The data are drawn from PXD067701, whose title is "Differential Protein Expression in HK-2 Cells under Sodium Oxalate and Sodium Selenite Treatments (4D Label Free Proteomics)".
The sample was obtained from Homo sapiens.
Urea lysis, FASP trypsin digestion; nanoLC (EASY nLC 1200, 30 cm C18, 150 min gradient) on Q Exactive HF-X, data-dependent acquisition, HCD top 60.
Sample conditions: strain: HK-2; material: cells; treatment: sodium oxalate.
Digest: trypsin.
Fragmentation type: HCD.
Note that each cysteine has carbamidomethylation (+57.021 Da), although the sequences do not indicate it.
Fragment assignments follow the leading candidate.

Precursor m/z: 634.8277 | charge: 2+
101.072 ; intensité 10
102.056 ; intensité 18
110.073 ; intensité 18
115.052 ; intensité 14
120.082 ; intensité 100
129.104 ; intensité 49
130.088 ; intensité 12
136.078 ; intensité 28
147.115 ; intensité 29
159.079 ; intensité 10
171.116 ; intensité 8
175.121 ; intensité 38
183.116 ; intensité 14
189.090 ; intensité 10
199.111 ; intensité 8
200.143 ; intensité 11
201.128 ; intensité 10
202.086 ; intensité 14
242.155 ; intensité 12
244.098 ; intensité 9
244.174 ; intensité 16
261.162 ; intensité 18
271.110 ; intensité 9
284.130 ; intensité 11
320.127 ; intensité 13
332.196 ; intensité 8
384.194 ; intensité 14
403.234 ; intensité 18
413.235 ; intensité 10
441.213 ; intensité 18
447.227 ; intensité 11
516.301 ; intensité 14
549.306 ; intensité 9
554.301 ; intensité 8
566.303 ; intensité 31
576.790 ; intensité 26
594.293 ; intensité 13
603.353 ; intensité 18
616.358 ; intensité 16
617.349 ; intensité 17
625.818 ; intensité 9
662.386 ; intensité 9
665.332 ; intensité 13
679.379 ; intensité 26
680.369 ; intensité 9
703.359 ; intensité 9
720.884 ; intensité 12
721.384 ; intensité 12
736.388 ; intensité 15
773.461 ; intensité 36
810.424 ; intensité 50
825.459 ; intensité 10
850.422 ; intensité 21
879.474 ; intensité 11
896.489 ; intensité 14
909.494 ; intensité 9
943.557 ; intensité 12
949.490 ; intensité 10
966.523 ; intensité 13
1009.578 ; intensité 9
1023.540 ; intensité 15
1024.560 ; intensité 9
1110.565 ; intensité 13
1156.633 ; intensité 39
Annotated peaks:
m/z 136.078: imm. Y
m/z 159.079: b2
m/z 175.121: y1
m/z 202.086: internal SGG
m/z 403.234: y3
m/z 441.213: b6-H2O
m/z 566.303: y4
m/z 625.818: precursor-H2O^2
m/z 679.379: y5
m/z 703.359: b8
m/z 810.424: y6
m/z 909.494: y7
m/z 949.490: y8-NH3
m/z 966.523: y8
m/z 1023.540: y9
m/z 1110.565: y10
Shortlist:
* GTSGGVMIYIDR: 0.99
Formula: C54H89N15O18S; Explained intensity: 28%; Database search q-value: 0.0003; Protein match: Erlin-1 (ERLIN1, O75477); Residues: 79-90; Taxon: Homo sapiens; Precursor neutral mass: 1267.641 Da; Cleavage: one end was not made by the enzyme